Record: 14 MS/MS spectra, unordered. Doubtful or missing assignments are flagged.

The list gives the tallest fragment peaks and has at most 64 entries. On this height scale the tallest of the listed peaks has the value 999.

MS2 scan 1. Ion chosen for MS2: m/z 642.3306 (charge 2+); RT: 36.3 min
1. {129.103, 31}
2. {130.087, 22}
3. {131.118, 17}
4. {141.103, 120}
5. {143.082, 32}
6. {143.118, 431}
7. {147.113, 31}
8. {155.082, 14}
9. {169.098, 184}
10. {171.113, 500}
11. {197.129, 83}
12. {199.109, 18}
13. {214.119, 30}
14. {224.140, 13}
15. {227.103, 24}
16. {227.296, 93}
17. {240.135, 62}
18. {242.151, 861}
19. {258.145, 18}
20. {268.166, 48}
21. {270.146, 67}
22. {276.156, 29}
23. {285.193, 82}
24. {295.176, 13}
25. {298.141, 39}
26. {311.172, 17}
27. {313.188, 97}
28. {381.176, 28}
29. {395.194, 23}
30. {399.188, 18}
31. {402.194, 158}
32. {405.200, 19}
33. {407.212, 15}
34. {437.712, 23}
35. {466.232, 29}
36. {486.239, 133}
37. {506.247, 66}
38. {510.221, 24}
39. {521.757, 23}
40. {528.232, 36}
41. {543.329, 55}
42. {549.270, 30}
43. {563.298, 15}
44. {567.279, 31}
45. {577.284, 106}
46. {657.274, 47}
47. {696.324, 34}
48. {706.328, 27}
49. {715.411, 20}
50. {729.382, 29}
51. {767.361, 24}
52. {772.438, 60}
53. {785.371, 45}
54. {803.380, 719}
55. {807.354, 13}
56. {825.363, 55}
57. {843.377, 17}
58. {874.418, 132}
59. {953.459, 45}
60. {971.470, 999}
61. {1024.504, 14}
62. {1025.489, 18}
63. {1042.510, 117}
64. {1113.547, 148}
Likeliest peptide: AVAAPAPEATEEK, probability 99%
Intensity explained: 88%
Annotated peaks: {"y1-H2O": 129.103, "y1-NH3": 130.087, "int AP-CO": 141.103, "int AA": 143.082, "a2": 143.118, "y1": 147.113, "int AP": 169.098, "b2": 171.113, "int PE-CO": 199.109, "b3-H2O": 224.140, "int PE": 227.103, "int AAP": 240.135, "b3": 242.151, "y2-H2O": 258.145, "y2": 276.156, "a4": 285.193, "b4-H2O": 295.176, "int APE": 298.141, "int AAPA": 311.172, "b4": 313.188, "int PAPE": 395.194, "int PEAT": 399.188, "y7²⁺": 402.194, "y3": 405.200, "y8²⁺": 437.712, "int PAPEA": 466.232, "y9²⁺": 486.239, "y4": 506.247, "y10²⁺": 521.757, "int PEATE": 528.232, "int PAPEAT": 567.279, "y5": 577.284, "int PEATEE": 657.274, "y6": 706.328, "y7-H2O": 785.371, "y7": 803.380, "y8": 874.418, "y9-H2O": 953.459, "y9": 971.470, "y10-H2O": 1024.504, "y10-NH3": 1025.489, "y10": 1042.510, "y11": 1113.547}

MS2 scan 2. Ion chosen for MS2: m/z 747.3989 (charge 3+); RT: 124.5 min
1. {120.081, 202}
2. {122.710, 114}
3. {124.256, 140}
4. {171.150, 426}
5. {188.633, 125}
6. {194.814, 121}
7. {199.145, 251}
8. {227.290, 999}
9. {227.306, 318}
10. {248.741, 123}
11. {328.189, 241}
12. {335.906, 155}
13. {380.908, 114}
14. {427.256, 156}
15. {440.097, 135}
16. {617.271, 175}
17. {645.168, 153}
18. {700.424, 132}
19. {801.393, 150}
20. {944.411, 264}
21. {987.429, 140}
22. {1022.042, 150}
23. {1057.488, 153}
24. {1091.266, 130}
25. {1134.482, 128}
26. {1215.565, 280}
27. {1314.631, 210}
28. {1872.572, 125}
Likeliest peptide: VVIDVLSSIVSALHDDSSEVR, probability 90%
Intensity explained: 37%
Annotated peaks: {"a2": 171.150, "b2": 199.145, "int VID": 328.189, "b4": 427.256, "y15²⁺": 801.393, "y8": 944.411, "y9": 1057.488, "y11": 1215.565, "y12": 1314.631}

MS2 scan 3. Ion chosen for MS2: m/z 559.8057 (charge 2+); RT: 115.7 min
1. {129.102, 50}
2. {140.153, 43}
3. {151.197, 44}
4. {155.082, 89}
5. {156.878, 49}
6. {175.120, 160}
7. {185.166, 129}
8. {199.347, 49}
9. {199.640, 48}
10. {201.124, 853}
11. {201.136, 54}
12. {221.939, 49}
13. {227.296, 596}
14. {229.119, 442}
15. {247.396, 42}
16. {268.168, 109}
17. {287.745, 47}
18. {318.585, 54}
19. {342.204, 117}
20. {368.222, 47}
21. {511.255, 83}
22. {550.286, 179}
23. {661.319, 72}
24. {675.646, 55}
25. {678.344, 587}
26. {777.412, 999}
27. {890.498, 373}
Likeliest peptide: DLIVQC[+45.9877]LLR, probability 99%
Intensity explained: 70%
Annotated peaks: {"y1": 175.120, "a2": 201.124, "b2": 229.119, "b3": 342.204, "y4": 550.286, "y5-NH3": 661.319, "y5": 678.344, "y6": 777.412, "y7": 890.498}

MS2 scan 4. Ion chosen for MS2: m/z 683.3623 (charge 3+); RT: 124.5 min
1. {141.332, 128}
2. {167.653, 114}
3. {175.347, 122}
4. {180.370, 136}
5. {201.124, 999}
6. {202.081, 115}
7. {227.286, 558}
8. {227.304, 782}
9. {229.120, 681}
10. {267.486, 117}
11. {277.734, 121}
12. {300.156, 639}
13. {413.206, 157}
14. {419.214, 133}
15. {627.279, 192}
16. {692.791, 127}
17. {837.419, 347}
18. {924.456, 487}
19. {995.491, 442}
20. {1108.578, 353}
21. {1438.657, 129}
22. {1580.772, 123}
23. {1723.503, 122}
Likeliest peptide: DIAVGVASNIIASPISDFMK, probability 90%
Intensity explained: 64%
Annotated peaks: {"a2": 201.124, "int SN": 202.081, "b2": 229.120, "b3": 300.156, "int PISD": 413.206, "y7²⁺": 419.214, "y5": 627.279, "y7": 837.419, "y8": 924.456, "y9": 995.491, "y10": 1108.578}

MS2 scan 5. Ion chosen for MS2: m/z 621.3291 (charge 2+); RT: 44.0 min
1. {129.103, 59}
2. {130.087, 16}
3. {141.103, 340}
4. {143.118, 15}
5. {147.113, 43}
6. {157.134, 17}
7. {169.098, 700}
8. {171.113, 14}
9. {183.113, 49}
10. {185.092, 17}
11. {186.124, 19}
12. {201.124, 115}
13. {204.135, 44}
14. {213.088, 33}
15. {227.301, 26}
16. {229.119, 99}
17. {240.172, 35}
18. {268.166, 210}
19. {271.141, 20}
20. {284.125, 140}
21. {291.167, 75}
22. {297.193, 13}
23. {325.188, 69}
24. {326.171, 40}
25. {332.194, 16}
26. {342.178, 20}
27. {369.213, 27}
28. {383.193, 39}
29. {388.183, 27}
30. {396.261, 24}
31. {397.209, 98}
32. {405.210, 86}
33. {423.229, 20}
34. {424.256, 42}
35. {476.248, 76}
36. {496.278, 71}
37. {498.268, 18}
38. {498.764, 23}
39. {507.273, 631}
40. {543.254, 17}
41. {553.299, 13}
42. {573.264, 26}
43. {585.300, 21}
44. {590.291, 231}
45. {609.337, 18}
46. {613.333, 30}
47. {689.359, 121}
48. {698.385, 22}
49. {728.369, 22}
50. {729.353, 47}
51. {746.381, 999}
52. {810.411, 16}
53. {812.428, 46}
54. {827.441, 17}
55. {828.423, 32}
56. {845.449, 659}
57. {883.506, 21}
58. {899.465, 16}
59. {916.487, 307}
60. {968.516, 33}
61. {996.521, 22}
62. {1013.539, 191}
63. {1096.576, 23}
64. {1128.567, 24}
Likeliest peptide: LDPAVGVNANSGK, probability 99%
Intensity explained: 93%
Annotated peaks: {"y1-H2O": 129.103, "y1-NH3": 130.087, "int PA-CO": 141.103, "int AV-CO": 143.118, "y1": 147.113, "int PA": 169.098, "int AV": 171.113, "int DP-CO": 185.092, "y2-H2O": 186.124, "a2": 201.124, "y2": 204.135, "int DP": 213.088, "b2": 229.119, "int PAV": 268.166, "int GVN": 271.141, "int DPA": 284.125, "y3": 291.167, "int PAVG": 325.188, "b3": 326.171, "int GVNA": 342.178, "a4": 369.213, "int DPAV": 383.193, "y4-NH3": 388.183, "b4": 397.209, "y4": 405.210, "y9²⁺": 423.229, "int PAVGV": 424.256, "y5": 476.248, "b5": 496.278, "y11-H2O²⁺": 498.268, "y11-NH3²⁺": 498.764, "y11²⁺": 507.273, "b6": 553.299, "y6-NH3": 573.264, "y6": 590.291, "y7": 689.359, "y8-H2O": 728.369, "y8-NH3": 729.353, "y8": 746.381, "y9-H2O": 827.441, "y9-NH3": 828.423, "y9": 845.449, "y10-NH3": 899.465, "y10": 916.487, "y11-NH3": 996.521, "y11": 1013.539, "y12": 1128.567}

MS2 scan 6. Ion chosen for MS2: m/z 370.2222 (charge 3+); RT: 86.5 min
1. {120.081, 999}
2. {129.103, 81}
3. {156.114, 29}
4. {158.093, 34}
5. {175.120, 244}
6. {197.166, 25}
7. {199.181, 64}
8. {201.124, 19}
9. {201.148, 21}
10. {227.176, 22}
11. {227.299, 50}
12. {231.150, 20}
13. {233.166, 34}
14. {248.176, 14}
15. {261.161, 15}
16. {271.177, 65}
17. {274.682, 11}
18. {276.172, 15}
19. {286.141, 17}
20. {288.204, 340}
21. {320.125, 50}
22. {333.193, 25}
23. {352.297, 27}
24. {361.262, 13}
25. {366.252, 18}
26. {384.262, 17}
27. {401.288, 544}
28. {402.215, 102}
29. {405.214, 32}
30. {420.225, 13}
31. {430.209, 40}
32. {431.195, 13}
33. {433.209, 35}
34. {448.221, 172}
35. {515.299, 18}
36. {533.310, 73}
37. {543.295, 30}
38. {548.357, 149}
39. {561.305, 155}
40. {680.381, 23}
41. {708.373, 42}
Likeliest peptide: KFGDLFLLR, probability 99%
Intensity explained: 88%
Annotated peaks: {"F immonium": 120.081, "y1-NH3": 158.093, "y1": 175.120, "int LL-CO": 199.181, "y3²⁺": 201.148, "int LL": 227.176, "int LF-CO": 233.166, "a2": 248.176, "int LF": 261.161, "y2-NH3": 271.177, "y4²⁺": 274.682, "b2": 276.172, "int GDL": 286.141, "y2": 288.204, "int FGD": 320.125, "b3": 333.193, "y3-NH3": 384.262, "y3": 401.288, "a4": 420.225, "b4-H2O": 430.209, "b4-NH3": 431.195, "int FGDL": 433.209, "b4": 448.221, "a5": 533.310, "b5-H2O": 543.295, "y4": 548.357, "b5": 561.305, "a6": 680.381, "b6": 708.373}

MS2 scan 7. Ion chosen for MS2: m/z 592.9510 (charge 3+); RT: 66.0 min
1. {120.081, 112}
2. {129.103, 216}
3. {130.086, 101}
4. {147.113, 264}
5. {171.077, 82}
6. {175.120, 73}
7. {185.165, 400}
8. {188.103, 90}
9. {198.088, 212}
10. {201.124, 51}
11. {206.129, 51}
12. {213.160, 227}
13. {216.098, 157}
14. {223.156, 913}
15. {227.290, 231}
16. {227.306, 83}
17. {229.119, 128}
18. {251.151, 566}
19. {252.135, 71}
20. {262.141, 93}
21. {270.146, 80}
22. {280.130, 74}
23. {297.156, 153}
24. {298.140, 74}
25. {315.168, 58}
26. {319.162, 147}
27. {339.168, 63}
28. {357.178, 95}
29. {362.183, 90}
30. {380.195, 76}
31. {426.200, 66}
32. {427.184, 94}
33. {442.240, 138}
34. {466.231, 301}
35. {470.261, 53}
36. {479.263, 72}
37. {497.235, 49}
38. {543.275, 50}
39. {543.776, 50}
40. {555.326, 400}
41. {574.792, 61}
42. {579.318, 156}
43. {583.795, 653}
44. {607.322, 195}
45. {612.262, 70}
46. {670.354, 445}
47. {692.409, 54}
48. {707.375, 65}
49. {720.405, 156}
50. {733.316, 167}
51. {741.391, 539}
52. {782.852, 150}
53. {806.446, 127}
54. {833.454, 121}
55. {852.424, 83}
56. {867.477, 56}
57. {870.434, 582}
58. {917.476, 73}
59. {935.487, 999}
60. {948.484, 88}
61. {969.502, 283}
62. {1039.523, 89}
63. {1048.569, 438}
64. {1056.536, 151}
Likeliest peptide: IVVSSC[+45.9877]GHDGPFGATGVK, probability 90%
Intensity explained: 19%
From protein: Thiamine thiazole synthase, chloroplastic (THI1, Q38814)
Annotated peaks: {"F immonium": 120.081, "y1-H2O": 129.103, "y1-NH3": 130.086, "y1": 147.113, "a2": 185.165, "b2": 213.160, "y10-NH3²⁺": 466.231, "y11²⁺": 543.275, "y11²⁺ M+1": 543.776, "y15²⁺": 733.316, "y16²⁺": 782.852, "y9": 833.454, "y10": 948.484}

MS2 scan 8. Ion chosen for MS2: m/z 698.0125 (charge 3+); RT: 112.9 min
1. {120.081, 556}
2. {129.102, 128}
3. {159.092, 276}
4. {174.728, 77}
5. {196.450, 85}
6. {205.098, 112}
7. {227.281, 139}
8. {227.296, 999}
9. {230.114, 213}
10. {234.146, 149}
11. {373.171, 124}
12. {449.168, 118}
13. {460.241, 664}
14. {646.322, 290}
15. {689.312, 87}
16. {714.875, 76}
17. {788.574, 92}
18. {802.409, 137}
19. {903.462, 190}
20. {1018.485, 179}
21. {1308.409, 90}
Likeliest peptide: FGEDTIIANLDTGVWPESK, probability 90%
Intensity explained: 61%
Annotated peaks: {"F immonium": 120.081, "y1-H2O": 129.102, "W immonium": 159.092, "b2": 205.098, "y2": 234.146, "int DTGV": 373.171, "b4": 449.168, "y4": 460.241, "y5": 646.322, "y7": 802.409, "y8": 903.462, "y9": 1018.485}

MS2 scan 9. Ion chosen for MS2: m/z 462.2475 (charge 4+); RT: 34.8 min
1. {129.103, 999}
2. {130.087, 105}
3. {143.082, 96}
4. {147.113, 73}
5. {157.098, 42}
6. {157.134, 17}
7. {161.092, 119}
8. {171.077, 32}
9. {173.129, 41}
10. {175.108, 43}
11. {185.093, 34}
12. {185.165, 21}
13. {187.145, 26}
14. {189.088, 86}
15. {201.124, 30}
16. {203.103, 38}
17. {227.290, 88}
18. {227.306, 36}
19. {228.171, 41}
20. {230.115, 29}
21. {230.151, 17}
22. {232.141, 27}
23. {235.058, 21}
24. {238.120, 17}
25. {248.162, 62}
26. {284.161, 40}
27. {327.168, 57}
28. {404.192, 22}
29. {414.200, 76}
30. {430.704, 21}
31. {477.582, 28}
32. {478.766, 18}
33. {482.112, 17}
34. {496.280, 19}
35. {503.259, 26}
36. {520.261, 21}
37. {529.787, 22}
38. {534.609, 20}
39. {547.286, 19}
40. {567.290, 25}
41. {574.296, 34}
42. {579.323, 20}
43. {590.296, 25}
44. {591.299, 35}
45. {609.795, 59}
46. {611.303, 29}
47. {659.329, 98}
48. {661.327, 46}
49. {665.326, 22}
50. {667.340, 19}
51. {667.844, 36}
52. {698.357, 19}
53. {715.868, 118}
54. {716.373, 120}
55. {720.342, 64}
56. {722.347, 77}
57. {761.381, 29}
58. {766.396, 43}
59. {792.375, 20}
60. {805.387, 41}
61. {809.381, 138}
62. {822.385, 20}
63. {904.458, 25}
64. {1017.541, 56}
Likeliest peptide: KKSENLELVHSDVYGK, probability 90%
Intensity explained: 35%
From protein: DUF4283 domain-containing protein (AXX17_At3g32820, A0A178VDD4)
Annotated peaks: {"b2²⁺": 129.103, "y1-NH3": 130.087, "y1": 147.113, "b15³⁺": 567.290, "y7": 805.387, "y8": 904.458, "y9": 1017.541}

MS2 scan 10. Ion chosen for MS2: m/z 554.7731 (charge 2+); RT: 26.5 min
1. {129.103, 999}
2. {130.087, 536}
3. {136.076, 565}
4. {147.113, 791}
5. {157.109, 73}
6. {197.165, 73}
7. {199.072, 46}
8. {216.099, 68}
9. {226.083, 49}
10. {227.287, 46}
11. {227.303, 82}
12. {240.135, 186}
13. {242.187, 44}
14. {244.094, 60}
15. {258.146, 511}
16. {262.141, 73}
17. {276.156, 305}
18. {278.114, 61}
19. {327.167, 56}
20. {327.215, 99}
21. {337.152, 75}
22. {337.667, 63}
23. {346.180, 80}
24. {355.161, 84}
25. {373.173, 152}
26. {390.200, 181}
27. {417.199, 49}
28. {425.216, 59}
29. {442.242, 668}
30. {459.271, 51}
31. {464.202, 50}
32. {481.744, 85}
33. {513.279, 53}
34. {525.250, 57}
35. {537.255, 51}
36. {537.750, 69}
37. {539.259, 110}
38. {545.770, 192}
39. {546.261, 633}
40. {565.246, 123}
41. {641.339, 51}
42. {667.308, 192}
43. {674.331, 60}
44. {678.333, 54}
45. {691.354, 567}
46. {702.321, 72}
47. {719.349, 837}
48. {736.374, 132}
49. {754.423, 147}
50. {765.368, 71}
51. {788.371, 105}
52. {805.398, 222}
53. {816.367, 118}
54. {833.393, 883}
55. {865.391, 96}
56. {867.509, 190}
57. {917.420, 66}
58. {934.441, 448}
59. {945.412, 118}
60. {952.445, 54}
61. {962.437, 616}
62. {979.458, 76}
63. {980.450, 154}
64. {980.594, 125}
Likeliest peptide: RGLDNYNEK, probability 99%
Intensity explained: 78%
From protein: AT4g30010/F6G3_40 (At4g30010, Q9SZV4)
Annotated peaks: {"y1-H2O": 129.103, "y1-NH3": 130.087, "Y immonium": 136.076, "y1": 147.113, "int NE-CO": 216.099, "int NE-H2O": 226.083, "int NE": 244.094, "y2-H2O": 258.146, "y2": 276.156, "int NY": 278.114, "b3": 327.215, "y3-NH3": 373.173, "y3": 390.200, "b7²⁺": 417.199, "b4-NH3": 425.216, "b4": 442.242, "b5-NH3": 539.259, "precursor-H2O²⁺": 545.770, "precursor-NH3²⁺": 546.261, "y5": 667.308, "a6": 691.354, "b6-NH3": 702.321, "b6": 719.349, "a7": 805.398, "b7-NH3": 816.367, "b7": 833.393, "a8": 934.441, "b8-NH3": 945.412, "y8": 952.445, "b8": 962.437}

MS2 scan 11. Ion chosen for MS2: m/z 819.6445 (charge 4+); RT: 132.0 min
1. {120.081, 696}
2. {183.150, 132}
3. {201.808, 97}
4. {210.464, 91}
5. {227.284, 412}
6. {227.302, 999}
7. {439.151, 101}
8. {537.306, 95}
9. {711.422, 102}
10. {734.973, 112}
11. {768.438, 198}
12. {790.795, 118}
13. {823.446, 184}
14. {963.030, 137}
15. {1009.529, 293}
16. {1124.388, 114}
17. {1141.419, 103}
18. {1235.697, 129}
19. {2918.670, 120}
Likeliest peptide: SNTTYC[+45.9877]YDFPLAFGTALELLWASQHPGVK, probability 60%
Annotated peaks: {"F immonium": 120.081, "y5": 537.306, "y8": 823.446, "y18²⁺": 963.030, "y9": 1009.529, "b9-NH3": 1124.388, "b9": 1141.419, "y11": 1235.697}

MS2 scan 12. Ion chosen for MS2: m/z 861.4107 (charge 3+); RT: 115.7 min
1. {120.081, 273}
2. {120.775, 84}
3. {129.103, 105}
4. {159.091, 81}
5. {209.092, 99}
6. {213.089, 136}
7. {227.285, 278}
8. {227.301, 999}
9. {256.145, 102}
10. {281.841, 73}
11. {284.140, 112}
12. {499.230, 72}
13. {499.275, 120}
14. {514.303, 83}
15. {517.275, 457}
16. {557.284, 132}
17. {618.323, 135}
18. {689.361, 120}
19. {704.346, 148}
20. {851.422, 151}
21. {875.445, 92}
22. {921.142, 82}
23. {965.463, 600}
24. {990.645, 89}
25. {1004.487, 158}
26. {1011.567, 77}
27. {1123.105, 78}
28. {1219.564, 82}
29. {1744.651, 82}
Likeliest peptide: RWVDFFNPDSQSVEWATPWSK, probability 90%
Intensity explained: 57%
Annotated peaks: {"F immonium": 120.081, "y1-H2O": 129.103, "W immonium": 159.091, "int PD": 213.089, "int PW-CO": 256.145, "int PW": 284.140, "y4-H2O": 499.275, "y4": 517.275, "b4": 557.284, "y5": 618.323, "y6": 689.361, "b5": 704.346, "b6": 851.422, "y7": 875.445, "b7": 965.463, "y8": 1004.487}

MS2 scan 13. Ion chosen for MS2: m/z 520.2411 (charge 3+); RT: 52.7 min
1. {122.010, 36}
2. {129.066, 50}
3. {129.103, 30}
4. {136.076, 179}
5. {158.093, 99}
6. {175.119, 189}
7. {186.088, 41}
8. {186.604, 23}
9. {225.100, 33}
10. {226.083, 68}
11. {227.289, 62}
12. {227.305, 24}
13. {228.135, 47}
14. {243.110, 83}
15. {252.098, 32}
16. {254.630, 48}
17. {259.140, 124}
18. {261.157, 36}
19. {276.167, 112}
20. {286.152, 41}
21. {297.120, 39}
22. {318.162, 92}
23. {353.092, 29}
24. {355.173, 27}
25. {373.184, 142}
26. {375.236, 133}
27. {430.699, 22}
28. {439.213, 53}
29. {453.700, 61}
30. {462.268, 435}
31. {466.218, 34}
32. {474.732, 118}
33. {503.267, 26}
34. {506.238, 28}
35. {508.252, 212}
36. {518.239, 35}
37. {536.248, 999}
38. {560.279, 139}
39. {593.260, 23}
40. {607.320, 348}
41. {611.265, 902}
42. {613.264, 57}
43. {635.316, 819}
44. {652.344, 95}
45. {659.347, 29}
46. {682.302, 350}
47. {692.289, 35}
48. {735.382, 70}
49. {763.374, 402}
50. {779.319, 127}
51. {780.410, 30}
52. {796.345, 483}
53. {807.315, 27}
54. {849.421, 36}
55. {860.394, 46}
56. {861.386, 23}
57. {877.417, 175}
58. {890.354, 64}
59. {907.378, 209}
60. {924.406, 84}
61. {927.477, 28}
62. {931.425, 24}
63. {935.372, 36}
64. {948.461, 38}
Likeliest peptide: RESYVQNAC[+45.9877]SVTR, probability 99%
Intensity explained: 87%
Annotated peaks: {"Y immonium": 136.076, "y1-NH3": 158.093, "y1": 175.119, "int NA": 186.088, "int VQ": 228.135, "int QN": 243.110, "y2-NH3": 259.140, "y2": 276.167, "b2": 286.152, "b5²⁺": 318.162, "b3-H2O": 355.173, "b3": 373.184, "y3": 375.236, "b7-NH3²⁺": 430.699, "b7²⁺": 439.213, "y8-H2O²⁺": 453.700, "y4": 462.268, "b8-NH3²⁺": 466.218, "b8²⁺": 474.732, "a4": 508.252, "b4-H2O": 518.239, "b4": 536.248, "y5-H2O": 593.260, "a5": 607.320, "y5": 611.265, "b5": 635.316, "y6": 682.302, "a6": 735.382, "b6": 763.374, "y7-NH3": 779.319, "y7": 796.345, "a7": 849.421, "b7-NH3": 860.394, "b7": 877.417, "y8-NH3": 907.378, "y8": 924.406, "b8-NH3": 931.425, "b8": 948.461}

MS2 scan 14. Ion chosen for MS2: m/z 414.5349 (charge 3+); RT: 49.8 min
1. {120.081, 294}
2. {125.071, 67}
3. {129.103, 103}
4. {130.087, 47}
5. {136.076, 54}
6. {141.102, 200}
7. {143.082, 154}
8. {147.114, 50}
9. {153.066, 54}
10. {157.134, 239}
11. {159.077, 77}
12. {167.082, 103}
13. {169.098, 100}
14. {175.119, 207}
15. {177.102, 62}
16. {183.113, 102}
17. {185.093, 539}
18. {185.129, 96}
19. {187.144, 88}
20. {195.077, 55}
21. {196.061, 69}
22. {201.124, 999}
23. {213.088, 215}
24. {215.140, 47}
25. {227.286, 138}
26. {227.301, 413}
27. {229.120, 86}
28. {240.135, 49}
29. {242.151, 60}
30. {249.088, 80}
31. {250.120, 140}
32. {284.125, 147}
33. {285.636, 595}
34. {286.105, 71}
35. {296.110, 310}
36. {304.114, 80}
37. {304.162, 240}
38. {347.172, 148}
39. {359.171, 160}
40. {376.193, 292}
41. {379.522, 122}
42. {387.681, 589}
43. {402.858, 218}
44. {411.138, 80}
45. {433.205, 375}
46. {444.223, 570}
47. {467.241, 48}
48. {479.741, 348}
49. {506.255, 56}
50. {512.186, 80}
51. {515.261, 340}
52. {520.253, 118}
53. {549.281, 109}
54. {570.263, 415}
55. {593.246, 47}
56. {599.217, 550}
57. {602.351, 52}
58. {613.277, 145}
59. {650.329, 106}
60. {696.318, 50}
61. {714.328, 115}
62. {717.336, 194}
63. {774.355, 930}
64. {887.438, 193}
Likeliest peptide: DPAALGFHEER, probability 99%
Intensity explained: 59%
Annotated peaks: {"F immonium": 120.081, "int PA-CO": 141.102, "int AA": 143.082, "int AL-CO": 157.134, "int PA": 169.098, "y1": 175.119, "a2": 185.093, "int AL": 185.129, "b2-H2O": 195.077, "b2": 213.088, "int PAA": 240.135, "int ALG": 242.151, "b3": 284.125, "y4²⁺": 285.636, "y2": 304.162, "y5²⁺": 359.171, "y10³⁺": 376.193, "y6²⁺": 387.681, "y3": 433.205, "y7²⁺": 444.223, "y8²⁺": 479.741, "y9-H2O²⁺": 506.255, "y9²⁺": 515.261, "y4": 570.263, "y5": 717.336, "y6": 774.355, "y7": 887.438}

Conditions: The biological material was derived from Arabidopsis thaliana. Sample conditions: strain: Col-0; material: seedlings, 7-day-old; extract: streptavidin pull-down of biotinylated proteins, on-bead trypsin digest. Digested with trypsin. Measured on Orbitrap Exploris 480 (HCD).